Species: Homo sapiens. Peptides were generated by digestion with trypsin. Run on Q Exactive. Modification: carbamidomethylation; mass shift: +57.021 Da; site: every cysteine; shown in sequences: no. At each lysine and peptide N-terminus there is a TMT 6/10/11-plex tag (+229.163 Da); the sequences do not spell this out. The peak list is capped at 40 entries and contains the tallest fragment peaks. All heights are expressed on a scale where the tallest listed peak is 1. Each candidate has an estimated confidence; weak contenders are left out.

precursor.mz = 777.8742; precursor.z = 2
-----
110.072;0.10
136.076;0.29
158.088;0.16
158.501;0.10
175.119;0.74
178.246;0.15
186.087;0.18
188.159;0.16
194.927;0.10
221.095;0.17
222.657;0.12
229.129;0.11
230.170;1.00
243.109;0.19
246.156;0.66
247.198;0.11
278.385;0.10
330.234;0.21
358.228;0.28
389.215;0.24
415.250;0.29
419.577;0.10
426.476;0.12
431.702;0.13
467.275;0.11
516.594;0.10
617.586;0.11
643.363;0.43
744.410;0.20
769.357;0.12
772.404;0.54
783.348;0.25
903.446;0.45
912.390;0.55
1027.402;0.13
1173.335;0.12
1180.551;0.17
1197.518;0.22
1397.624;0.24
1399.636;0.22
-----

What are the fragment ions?
175.119 (y1) | 246.156 (y2) | 783.348 (y6) | 912.390 (y7) | 1197.518 (y10) | 358.228 (b1) | 415.250 (b2) | 643.363 (b4) | 772.404 (b5) | 903.446 (b6) | 1180.551 (b8) | 229.129 (y2-NH3) | 330.234 (a1) | 744.410 (a5) | 769.357 (precursor-NH3^2+) | 136.076 (Y immonium) | 230.170 (cleaved tag)

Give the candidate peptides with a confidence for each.
QGLDEMYNEAR
Chance of being right: 0.99
Next best: none